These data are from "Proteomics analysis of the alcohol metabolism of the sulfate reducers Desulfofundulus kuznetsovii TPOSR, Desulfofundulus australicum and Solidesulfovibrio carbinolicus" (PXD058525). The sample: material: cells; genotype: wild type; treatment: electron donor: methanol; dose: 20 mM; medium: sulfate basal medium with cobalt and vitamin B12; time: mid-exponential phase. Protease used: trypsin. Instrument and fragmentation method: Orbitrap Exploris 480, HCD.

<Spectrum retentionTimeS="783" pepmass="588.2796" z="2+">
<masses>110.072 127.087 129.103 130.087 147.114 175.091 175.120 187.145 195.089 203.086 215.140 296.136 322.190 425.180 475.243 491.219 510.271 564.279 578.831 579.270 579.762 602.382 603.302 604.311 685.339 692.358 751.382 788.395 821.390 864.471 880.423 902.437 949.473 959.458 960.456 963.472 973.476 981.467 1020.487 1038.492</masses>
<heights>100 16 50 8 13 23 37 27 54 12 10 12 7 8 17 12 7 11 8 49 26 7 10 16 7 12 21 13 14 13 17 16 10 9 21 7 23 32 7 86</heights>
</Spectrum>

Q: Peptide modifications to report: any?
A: None to report.

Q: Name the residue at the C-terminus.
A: R (arginine).

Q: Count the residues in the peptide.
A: A total of 10 residues.

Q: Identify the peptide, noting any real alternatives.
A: HGTEFISNDR [99%]

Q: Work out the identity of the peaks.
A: 110.07 -> Imm-H, 175.12 -> y1, 195.09 -> b2, 296.14 -> b3, 425.18 -> b4, 491.22 -> y4, 579.27 -> precursor-H2O 2+, 579.76 -> precursor-NH3 2+, 604.31 -> y5, 685.34 -> b6, 751.38 -> y6, 880.42 -> y7, 963.47 -> y8-H2O, 981.47 -> y8, 1020.49 -> y9-H2O, 1038.49 -> y9

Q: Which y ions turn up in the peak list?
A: y1, y4, y5, y6, y7, y8 and y9.

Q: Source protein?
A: HprK-related kinase B (C3Y92_08245, A0A4P6HJE0, Solidesulfovibrio carbinolicus), residues 183 to 192.

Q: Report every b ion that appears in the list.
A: b2, b3, b4 and b6.

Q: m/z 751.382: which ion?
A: Peak at m/z 751.382, assigned y6: the last 6 residues (FISNDR), charge 1+.